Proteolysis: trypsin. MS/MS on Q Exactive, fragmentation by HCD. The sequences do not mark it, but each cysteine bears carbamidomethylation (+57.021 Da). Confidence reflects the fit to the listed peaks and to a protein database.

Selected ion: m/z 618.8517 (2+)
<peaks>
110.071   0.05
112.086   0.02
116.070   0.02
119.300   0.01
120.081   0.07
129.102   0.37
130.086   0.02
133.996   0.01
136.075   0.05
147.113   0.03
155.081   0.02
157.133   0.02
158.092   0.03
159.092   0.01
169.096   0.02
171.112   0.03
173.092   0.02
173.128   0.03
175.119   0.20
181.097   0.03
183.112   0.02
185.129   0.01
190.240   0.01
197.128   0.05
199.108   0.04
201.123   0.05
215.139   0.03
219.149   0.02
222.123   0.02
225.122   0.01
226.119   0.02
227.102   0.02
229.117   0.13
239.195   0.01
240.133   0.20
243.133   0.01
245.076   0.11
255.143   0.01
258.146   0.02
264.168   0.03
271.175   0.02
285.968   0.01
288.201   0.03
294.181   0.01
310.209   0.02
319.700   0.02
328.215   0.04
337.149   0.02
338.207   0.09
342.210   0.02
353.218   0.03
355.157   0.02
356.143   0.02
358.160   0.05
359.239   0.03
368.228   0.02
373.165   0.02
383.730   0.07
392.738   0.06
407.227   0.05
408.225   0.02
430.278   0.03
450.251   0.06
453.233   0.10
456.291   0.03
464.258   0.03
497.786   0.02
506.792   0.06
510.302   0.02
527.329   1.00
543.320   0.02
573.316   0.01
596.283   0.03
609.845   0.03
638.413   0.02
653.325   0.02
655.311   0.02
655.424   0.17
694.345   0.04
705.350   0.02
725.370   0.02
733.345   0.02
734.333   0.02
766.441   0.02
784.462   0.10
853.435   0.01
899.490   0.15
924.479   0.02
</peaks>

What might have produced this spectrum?
[-17.0265]-QLLDEKPAAIR, 99%

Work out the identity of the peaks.
527.329  y5+
240.133  internal PAA
175.119  y1+
655.424  y6+
899.490  y8+
229.117  internal LD
245.076  internal DE
784.462  y7+
453.233  b4+
338.207  b3+
383.730  y7-H2O++
392.738  y7++
450.251  y8++
506.792  y9++
358.160  internal LDE
197.128  a2+
201.123  internal LD-CO
328.215  y6++
359.239  y3+
158.092  y1-NH3+
430.278  y4+
264.168  y5++
609.845  prec-H2O++
288.201  y2+
353.218  internal PAAI
271.175  y2-NH3+
157.133  internal AI-CO
510.302  y5-NH3+
310.209  a3+
342.210  y3-NH3+
319.700  y6-NH3++
112.086  R-NH3 immonium
368.228  internal KPAA
497.786  y9-H2O++
169.096  internal PA
258.146  internal EK
225.122  b2+
185.129  internal AI

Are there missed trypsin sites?
None present.

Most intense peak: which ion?
Peak at m/z 527.329, assigned y5+: the last 5 residues (PAAIR), charge 1+.